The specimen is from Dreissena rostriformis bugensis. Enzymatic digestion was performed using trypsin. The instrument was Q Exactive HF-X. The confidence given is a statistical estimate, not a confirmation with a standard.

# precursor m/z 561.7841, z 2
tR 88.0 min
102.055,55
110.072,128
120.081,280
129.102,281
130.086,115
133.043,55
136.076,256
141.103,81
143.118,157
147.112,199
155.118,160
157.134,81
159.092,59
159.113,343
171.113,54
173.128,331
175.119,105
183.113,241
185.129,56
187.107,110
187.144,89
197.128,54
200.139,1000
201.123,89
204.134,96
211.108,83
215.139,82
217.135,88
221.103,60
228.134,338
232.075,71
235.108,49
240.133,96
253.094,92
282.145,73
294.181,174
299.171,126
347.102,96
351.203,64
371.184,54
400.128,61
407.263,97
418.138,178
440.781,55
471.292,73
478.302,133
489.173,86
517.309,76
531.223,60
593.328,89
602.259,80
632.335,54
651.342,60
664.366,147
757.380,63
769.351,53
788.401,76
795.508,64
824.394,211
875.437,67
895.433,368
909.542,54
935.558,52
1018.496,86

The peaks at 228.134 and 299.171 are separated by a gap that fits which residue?
Gap of 71.037 observed, consistent with residue mass 71.037 for alanine (A).

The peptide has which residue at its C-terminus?
Lysine, symbol K.

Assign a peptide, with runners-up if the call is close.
{"NLAC[+57.0215]ADALFK": "high, 99%"}

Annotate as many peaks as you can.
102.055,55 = n/a
110.072,128 = n/a
120.081,280 = immonium F
129.102,281 = y1-H2O
130.086,115 = y1-NH3
133.043,55 = immonium C(cam)
136.076,256 = n/a
141.103,81 = n/a
143.118,157 = n/a
147.112,199 = y1
155.118,160 = n/a
157.134,81 = internal LA-CO
159.092,59 = n/a
159.113,343 = n/a
171.113,54 = n/a
173.128,331 = n/a
175.119,105 = n/a
183.113,241 = n/a
185.129,56 = internal LA
187.107,110 = n/a
187.144,89 = n/a
197.128,54 = n/a
200.139,1000 = a2
201.123,89 = n/a
204.134,96 = n/a
211.108,83 = b2-NH3
215.139,82 = n/a
217.135,88 = n/a
221.103,60 = n/a
228.134,338 = b2
232.075,71 = internal AC[+57.0215]
235.108,49 = n/a
240.133,96 = n/a
253.094,92 = n/a
282.145,73 = b3-NH3
294.181,174 = y2
299.171,126 = b3
347.102,96 = internal C[+57.0215]AD
351.203,64 = n/a
371.184,54 = n/a
400.128,61 = n/a
407.263,97 = y3
418.138,178 = internal AC[+57.0215]AD
440.781,55 = n/a
471.292,73 = n/a
478.302,133 = y4
489.173,86 = n/a
517.309,76 = n/a
531.223,60 = n/a
593.328,89 = y5
602.259,80 = n/a
632.335,54 = n/a
651.342,60 = n/a
664.366,147 = y6
757.380,63 = n/a
769.351,53 = n/a
788.401,76 = n/a
795.508,64 = n/a
824.394,211 = y7
875.437,67 = n/a
895.433,368 = y8
909.542,54 = n/a
935.558,52 = n/a
1018.496,86 = n/a

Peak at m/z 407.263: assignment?
m/z 407.263 represents y3, namely the last 3 residues (LFK), charge 1+.

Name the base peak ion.
m/z 200.139 is due to a2, that is, the first 2 residues (NL), charge 1+, minus CO.